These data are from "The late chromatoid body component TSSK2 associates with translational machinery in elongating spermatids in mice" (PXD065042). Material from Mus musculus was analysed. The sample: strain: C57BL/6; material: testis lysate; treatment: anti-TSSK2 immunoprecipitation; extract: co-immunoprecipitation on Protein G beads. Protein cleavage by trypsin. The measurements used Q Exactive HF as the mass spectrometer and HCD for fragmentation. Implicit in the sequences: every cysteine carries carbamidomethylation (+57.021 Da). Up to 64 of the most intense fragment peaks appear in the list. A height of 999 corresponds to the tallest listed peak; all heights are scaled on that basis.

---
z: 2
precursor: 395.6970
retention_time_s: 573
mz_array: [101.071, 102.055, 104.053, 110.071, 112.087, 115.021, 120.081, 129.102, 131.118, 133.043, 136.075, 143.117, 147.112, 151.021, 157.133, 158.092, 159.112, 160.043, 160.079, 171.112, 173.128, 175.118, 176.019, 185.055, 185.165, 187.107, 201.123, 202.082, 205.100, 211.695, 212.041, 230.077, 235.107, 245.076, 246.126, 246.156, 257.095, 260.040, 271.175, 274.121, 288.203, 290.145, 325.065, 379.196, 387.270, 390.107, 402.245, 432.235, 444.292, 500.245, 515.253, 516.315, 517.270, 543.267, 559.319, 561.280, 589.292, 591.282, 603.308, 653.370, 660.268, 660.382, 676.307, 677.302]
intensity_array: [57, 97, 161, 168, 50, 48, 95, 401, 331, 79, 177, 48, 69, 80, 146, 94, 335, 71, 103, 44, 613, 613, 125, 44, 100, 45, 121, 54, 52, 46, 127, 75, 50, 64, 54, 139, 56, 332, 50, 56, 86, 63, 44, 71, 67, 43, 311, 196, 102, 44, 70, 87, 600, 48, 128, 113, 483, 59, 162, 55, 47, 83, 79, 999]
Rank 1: ICDGLGR
Assignment confidence: high
Modified residues: only the fixed ones | Elemental formula: C31H55N11O11S | Calculated monoisotopic mass: 789.3803 Da | Precursor error: -1.1 ppm | Share of listed intensity explained: 31% | Backbone bonds with an ion: 4 of 6 | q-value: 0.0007 | Source protein: Tumor necrosis factor alpha-induced protein 8-like protein 1 (Tnfaip8l1, Q8K288) | Protein positions: 173-179
Annotated peaks: 112.087 (Imm-R-NH3), 133.043 (Imm-C(cam)), 158.092 (y1-NH3), 175.118 (y1), 246.126 (a2), 274.121 (b2), 402.245 (y4), 500.245 (y5-NH3), 517.270 (y5), 677.302 (y6)